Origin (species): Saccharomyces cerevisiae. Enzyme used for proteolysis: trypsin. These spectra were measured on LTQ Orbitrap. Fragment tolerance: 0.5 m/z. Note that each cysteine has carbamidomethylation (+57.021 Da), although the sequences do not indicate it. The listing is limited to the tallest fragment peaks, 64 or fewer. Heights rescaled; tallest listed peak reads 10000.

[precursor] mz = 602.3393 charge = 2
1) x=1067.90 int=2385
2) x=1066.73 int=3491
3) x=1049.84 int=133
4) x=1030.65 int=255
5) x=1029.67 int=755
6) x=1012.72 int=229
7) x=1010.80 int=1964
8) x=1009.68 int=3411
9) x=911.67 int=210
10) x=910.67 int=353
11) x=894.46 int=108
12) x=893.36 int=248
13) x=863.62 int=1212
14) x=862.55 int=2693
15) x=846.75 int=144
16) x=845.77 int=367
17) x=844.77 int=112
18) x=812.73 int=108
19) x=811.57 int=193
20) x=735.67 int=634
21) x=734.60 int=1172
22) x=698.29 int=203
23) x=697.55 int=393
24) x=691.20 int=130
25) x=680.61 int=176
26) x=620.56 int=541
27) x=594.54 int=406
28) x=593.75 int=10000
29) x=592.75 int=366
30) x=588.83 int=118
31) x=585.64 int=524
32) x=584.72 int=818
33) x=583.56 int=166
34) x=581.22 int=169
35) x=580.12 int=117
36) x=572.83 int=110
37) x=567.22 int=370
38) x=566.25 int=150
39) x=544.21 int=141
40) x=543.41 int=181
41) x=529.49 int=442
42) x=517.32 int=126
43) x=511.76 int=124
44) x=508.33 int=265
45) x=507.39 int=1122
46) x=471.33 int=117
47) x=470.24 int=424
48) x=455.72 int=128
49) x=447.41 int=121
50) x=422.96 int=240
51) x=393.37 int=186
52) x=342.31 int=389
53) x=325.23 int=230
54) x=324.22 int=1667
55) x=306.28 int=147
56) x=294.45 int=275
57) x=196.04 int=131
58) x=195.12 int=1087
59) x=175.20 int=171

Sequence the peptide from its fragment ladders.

For precursor m/z 602.3393 and charge 2+: neutral mass 1202.664 Da.

y ions read from the C-terminal end; the starting point is water plus a proton (19.018):
y2 294.45: +275.43 = possibly C(+57.02) + D, or F + K/Q, or K/Q + M(+15.99) (order not shown)
y4 507.39: +212.94 = possibly G + R, or N + V (order not shown)
y5 620.56: +113.17 = L/I
y6 734.60: +114.04 = N
y7 862.55: +127.95 = K/Q
y8 1009.68: +147.13 = F
y9 1066.73: +57.05 = G
Going from the last y ion to the whole peptide (MH+): 136.94 = H

Here is the b series, read from the N-terminus and starting from a proton (1.007):
b2 195.12: +194.11 = possibly G + H, or P + P (order not shown)
b3 342.31: +147.19 = F
b4 470.24: +127.93 = K/Q
b6 697.55: +227.31 = possibly A + R, or K/Q + V, or L/I + N (order not shown)
b8 910.67: +213.12 = possibly G + R, or N + V (order not shown)
What is left from the last b ion to MH+ less water: 274.99 = possibly C(+57.02) + D, or F + K/Q, or K/Q + M(+15.99) (order not shown)

From these steps alone: HGF(K/Q)NL(213.12 Da)(275.43 Da). L is written for L/I.

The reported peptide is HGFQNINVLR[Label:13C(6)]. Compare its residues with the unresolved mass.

213.12 Da is NV, whose residues add up to 213.111.
275.43 Da is LR[Label:13C(6)], whose residues add up to 275.205.
Total: 1202.662 Da calculated, 1202.664 Da from the precursor.

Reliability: 0.99
Ions assigned: [(593.75, "precursor-H2O++"), (1066.73, "y9"), (1009.68, "y8"), (862.55, "y7"), (1067.90, "y9 M+1"), (1010.80, "y8 M+1"), (324.22, "b3-H2O"), (863.62, "y7 M+1"), (734.60, "y6"), (507.39, "y4"), (195.12, "b2"), (735.67, "y6 M+1"), (620.56, "y5"), (470.24, "b4"), (697.55, "b6"), (342.31, "b3"), (567.22, "b5-NH3"), (910.67, "b8"), (294.45, "y2"), (508.33, "y4 M+1"), (911.67, "b8 M+1"), (471.33, "b4 M+1")]